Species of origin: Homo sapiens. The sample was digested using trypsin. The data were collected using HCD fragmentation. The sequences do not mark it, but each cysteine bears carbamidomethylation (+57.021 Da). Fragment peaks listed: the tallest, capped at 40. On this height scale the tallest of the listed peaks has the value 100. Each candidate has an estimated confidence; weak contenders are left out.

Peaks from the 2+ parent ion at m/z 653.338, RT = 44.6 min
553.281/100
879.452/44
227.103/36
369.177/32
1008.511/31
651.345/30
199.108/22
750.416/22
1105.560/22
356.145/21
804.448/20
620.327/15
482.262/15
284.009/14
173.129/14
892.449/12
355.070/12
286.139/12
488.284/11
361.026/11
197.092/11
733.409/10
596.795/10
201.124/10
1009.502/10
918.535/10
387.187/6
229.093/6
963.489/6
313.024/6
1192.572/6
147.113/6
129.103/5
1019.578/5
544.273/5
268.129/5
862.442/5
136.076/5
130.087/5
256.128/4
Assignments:
147.113 → y1
488.284 → y4
651.345 → y5
750.416 → y6
879.452 → y7
1008.511 → y8
1105.560 → y9
553.281 → y9(2+)
1192.572 → y10
596.795 → y10(2+)
201.124 → b2
129.103 → y1-H2O
130.087 → y1-NH3
862.442 → y7-NH3
544.273 → y9-H2O(2+)
173.129 → a2
199.108 → internal PE-CO
227.103 → internal PE
229.093 → internal NN
356.145 → internal PEE
136.076 → imm. Y
Assignment: ISPEEVYNNLK 99%
PTMs: none | Organism: Homo sapiens | Precursor neutral mass: 1304.661 Da